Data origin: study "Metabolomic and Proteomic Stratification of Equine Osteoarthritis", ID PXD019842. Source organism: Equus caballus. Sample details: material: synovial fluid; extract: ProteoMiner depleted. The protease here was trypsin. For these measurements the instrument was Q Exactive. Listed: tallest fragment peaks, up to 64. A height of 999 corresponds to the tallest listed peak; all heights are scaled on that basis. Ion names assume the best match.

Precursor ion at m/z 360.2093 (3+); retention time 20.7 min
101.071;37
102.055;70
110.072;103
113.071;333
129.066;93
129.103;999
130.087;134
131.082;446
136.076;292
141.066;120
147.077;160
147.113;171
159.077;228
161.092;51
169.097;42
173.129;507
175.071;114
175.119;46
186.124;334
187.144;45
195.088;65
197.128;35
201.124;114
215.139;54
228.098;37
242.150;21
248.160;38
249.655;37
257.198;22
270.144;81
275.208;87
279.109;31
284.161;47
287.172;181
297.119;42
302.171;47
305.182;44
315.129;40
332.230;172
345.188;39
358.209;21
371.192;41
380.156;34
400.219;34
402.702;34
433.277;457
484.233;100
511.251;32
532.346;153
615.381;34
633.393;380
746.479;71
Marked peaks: y1-H2O (129.103) | y1-NH3 (130.087) | a2 (131.082) | b2-H2O (141.066) | y1 (147.113) | b2 (159.077) | b3-H2O (228.098) | y2-H2O (257.198) | y2 (275.208) | int SIT-H2O (284.161) | int TGK (287.172) | int SIT (302.171) | b4-H2O (315.129) | y3 (332.230) | y4 (433.277) | y5 (532.346) | y6-H2O (615.381) | y6 (633.393) | y7 (746.479)
Interpretation: GTSSITVTGKK, probability 99%
Mods: none; Calculated monoisotopic mass: 1077.6030 Da; Precursor error: +2.9 ppm; Protein match: Plasminogen (PLG, A0A9L0SQ87); Taxon: Equus caballus; Observed mass: 1077.606 Da